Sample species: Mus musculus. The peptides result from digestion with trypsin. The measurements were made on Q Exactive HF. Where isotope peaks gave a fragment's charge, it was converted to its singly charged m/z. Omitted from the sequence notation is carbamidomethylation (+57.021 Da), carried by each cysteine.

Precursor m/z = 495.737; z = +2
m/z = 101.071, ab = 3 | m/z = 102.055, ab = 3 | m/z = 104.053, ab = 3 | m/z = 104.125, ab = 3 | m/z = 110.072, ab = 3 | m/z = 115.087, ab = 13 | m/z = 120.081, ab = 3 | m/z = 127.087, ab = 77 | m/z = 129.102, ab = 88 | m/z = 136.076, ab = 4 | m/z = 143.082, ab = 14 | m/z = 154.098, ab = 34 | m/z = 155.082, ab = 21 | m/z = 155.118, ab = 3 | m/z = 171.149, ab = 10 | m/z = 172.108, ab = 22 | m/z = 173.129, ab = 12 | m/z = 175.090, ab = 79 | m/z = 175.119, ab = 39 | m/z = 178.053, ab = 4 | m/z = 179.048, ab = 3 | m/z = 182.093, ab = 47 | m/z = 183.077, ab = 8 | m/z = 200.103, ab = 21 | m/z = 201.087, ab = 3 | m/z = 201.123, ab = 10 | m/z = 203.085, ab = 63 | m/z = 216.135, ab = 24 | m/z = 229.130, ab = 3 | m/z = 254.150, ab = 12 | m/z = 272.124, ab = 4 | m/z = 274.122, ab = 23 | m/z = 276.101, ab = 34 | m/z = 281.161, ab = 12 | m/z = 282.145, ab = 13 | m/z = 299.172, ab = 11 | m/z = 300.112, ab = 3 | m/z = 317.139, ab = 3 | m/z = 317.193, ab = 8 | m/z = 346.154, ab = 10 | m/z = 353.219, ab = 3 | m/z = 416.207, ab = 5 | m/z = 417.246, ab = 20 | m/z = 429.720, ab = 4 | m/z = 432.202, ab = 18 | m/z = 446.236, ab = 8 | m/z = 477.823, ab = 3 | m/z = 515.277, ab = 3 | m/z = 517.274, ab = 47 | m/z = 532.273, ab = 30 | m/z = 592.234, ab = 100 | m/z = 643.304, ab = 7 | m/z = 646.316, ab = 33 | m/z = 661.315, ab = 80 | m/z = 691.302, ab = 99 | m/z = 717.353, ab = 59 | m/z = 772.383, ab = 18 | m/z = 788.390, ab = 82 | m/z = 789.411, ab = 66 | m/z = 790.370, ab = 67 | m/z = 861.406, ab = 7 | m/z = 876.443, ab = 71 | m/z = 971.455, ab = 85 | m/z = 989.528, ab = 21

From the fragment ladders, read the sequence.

For precursor m/z 495.737 and charge 2+: neutral mass 989.459 Da.

y fragments, read from the C-terminus, starting with one water and one proton (19.018):
y1 175.119: +156.101 = R
y3 317.193: +142.074 = tentatively A + A
y4 446.236: +129.043 = E
y5 517.274: +71.038 = A
y6 646.316: +129.042 = E
y7 717.353: +71.037 = A
y8 788.390: +71.037 = A
Intact peptide (MH+) less the final y ion: 202.08 = a gap that fits A + M, or D + S, or T + T (order open)

We read the b series from the N-terminus, starting from a proton (1.007):
b2 203.085: +202.078 = a gap that fits A + M, or D + S, or T + T (order open)
b3 274.122: +71.037 = A

From these steps alone: <202.078>AAEAE<142.074>R.

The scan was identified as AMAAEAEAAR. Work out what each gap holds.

202.078: AM, 202.078 by calculation
142.074: AA, 142.074 by calculation
The peptide's calculated mass is 989.460 Da.

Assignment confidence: 0.99
What each peak is: E immonium at 102.055, M immonium at 104.053, a2 at 175.090, y1 at 175.119, b2 at 203.085, y2-NH3 at 229.130, internal-AAE at 272.124, b3 at 274.122, y3 at 317.193, y4 at 446.236, y5 at 517.274, y6 at 646.316, y7 at 717.353, y8 at 788.390